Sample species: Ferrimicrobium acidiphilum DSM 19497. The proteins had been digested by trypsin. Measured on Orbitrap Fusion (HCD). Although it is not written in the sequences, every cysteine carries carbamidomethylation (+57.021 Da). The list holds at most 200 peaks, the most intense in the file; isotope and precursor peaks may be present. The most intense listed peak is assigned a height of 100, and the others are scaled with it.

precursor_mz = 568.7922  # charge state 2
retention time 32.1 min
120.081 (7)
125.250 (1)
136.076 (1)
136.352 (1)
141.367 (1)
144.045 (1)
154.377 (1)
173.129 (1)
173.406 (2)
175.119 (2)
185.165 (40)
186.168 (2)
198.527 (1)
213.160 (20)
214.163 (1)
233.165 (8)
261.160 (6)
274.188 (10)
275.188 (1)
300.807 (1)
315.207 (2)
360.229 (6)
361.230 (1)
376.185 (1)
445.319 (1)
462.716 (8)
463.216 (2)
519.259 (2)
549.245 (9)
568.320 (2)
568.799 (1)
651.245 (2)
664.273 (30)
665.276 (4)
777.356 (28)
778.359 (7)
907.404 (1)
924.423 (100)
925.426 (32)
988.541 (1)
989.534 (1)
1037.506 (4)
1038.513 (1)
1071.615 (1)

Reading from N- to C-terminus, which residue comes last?
It is arginine (R).

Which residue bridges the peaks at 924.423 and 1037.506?
For a gap of 113.083, the match is leucine or isoleucine (L/I), with residue mass 113.084.

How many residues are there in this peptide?
It has 9 residues.

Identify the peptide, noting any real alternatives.
1. VIFLDCDVR (high, 99%)

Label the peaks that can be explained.
y1 at 175.119 | y2 at 274.188 | y4 at 549.245 | y5 at 664.273 | y6 at 777.356 | y7 at 924.423 | y7^2+ at 462.716 | y8 at 1037.506 | y8^2+ at 519.259 | b2 at 213.160 | b3 at 360.229 | y7-NH3 at 907.404 | a2 at 185.165 | int. IF-CO at 233.165 | int. IF at 261.160 | int. FLD at 376.185 | F immonium at 120.081 | a2 isotope at 186.168 | b2 isotope at 214.163 | b3 isotope at 361.230 | y7^2+ isotope at 463.216 | y5 isotope at 665.276 | y6 isotope at 778.359 | y7 isotope at 925.426 | y8 isotope at 1038.513